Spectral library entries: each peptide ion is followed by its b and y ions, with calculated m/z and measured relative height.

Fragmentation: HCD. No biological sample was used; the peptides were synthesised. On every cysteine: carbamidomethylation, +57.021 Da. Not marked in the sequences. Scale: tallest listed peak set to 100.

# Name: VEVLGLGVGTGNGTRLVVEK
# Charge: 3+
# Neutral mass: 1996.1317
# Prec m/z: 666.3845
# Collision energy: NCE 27
#|MZ|Relative|Ion
1|147.113|3|y1
2|229.118|69|b2
3|276.155|5|y2
4|328.187|43|b3
5|375.224|4|y3
6|441.271|6|b4
7|498.292|6|b5
8|536.809|2|y10++
9|587.333|3|y11++
10|611.376|4|b6
11|615.844|21|y12++
12|665.378|11|y13++
13|668.398|2|b7
14|693.889|63|y14++
15|750.431|19|y15++
16|767.466|1|b8
17|778.941|100|y16++
18|835.483|55|y17++
19|885.018|46|y18++
20|949.539|7|y19++
21|1072.611|2|y10
22|1230.680|3|y12
//

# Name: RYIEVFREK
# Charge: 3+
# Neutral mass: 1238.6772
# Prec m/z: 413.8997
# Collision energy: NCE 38
#|MZ|Relative|Ion
1|147.113|34|y1
2|276.155|11|y2
3|290.166|5|y4++
4|320.172|80|b2
5|432.257|19|y3
6|433.256|86|b3
7|562.298|100|b4
8|579.325|77|y4
9|661.367|16|b5
10|678.393|37|y5
11|807.436|16|y6
12|808.435|8|b6
//

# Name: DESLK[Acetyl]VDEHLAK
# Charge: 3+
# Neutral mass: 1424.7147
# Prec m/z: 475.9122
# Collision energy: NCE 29
#|MZ|Relative|Ion
1|147.113|21|y1
2|218.150|25|y2
3|234.650|2|y4++
4|245.077|66|b2
5|299.171|6|y5++
6|331.234|12|y3
7|332.109|10|b3
8|356.685|10|y6++
9|406.219|19|y7++
10|468.293|15|y4
11|491.272|100|y8++
12|547.814|28|y9++
13|591.330|53|y10++
14|597.336|19|y5
15|712.362|58|y6
16|811.431|82|y7
17|981.536|44|y8
//

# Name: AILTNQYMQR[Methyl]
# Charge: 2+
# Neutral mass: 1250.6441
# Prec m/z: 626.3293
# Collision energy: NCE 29
#|MZ|Relative|Ion
1|185.128|52|b2
2|189.135|11|y1
3|298.213|14|b3
4|317.193|10|y2
5|399.260|7|b4
6|427.203|9|y6++
7|448.234|21|y3
8|477.727|7|y7++
9|513.303|2|b5
10|534.269|17|y8++
11|611.297|35|y4
12|739.356|30|y5
13|853.398|66|y6
14|954.446|100|y7
15|1067.530|60|y8
//

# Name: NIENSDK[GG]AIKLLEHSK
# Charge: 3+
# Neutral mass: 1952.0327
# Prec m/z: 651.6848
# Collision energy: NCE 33
#|MZ|Relative|Ion
1|147.113|10|y1
2|228.134|37|b2
3|234.145|8|y2
4|357.177|7|b3
5|371.204|12|y3
6|427.758|4|y7++
7|500.246|8|y4
8|613.330|10|y5
9|614.320|5|b10++
10|640.888|11|y10++
11|698.401|10|y11++
12|726.414|12|y6
13|727.404|3|b12++
14|741.917|21|y12++
15|798.939|39|y13++
16|863.460|100|y14++
17|1038.631|5|y9
//

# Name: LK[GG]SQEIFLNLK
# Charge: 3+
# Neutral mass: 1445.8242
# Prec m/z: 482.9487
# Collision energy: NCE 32
#|MZ|Relative|Ion
1|147.113|8|y1
2|260.197|12|y2
3|286.164|1|b4++
4|317.700|5|y5++
5|350.685|4|b5++
6|356.229|13|b2
7|374.240|28|y3
8|443.261|5|b3
9|487.324|41|y4
10|537.303|1|b8++
11|571.320|14|b4
12|634.392|100|y5
13|700.362|43|b5
14|747.476|16|y6
15|813.446|5|b6
16|876.519|3|y7
//

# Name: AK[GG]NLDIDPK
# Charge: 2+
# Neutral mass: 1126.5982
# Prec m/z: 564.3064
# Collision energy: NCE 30
#|MZ|Relative|Ion
1|147.113|6|y1
2|244.166|100|y2
3|314.182|8|b2
4|359.193|5|y3
5|428.225|6|b3
6|472.277|6|y4
7|528.788|3|y8++
8|541.309|4|b4
9|587.304|7|y5
10|656.336|4|b5
11|700.388|7|y6
12|769.420|3|b6
13|814.430|27|y7
14|884.447|14|b7
//

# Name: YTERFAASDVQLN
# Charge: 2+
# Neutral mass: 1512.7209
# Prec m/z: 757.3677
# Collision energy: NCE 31
#|MZ|Relative|Ion
1|133.061|55|y1
2|246.145|61|y2
3|265.118|6|b2
4|374.203|8|y3
5|420.206|5|b7++
6|521.235|50|b9++
7|550.262|7|b4
8|570.770|11|b10++
9|634.799|6|b11++
10|691.341|6|b12++
11|697.330|6|b5
12|768.367|20|b6
13|839.405|20|b7
14|926.437|12|b8
15|1041.464|100|b9
16|1140.532|46|b10
17|1268.591|66|b11
18|1381.675|3|b12
//

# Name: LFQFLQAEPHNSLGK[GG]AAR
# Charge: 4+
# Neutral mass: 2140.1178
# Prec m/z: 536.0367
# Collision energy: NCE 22
#|MZ|Relative|Ion
1|246.156|1|y2
2|261.160|18|b2
3|308.680|3|y5++
4|317.193|3|y3
5|388.879|4|y10+++
6|389.218|15|b3
7|455.573|2|y12+++
8|498.259|5|y13+++
9|534.289|2|y9++
10|535.953|10|y14+++
11|536.287|100|b4
12|582.815|23|y10++
13|584.976|17|y15+++
14|616.353|6|y5
15|627.662|35|y16+++
16|647.337|6|y11++
17|649.371|3|b5
18|676.685|14|y17+++
19|682.855|25|y12++
20|706.852|2|b12++
21|746.884|13|y13++
22|777.429|2|b6
23|803.426|8|y14++
24|848.466|2|b7
25|876.961|5|y15++
//

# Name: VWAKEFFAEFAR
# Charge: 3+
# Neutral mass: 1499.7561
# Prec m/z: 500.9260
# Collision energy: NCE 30
#|MZ|Relative|Ion
1|175.119|31|y1
2|197.116|3|y3++
3|246.156|18|y2
4|286.155|38|b2
5|297.156|2|y5++
6|357.192|4|b3
7|370.690|3|y6++
8|381.203|2|b6++
9|393.224|69|y3
10|454.737|2|b7++
11|485.287|1|b4
12|522.267|79|y4
13|572.793|43|y9++
14|593.304|100|y5
15|608.311|63|y10++
16|614.330|5|b5
17|701.351|47|y11++
18|740.373|33|y6
19|761.398|14|b6
20|887.441|31|y7
21|908.466|5|b7
22|979.504|2|b8
23|1016.484|44|y8
24|1144.579|6|y9
25|1215.616|2|y10
//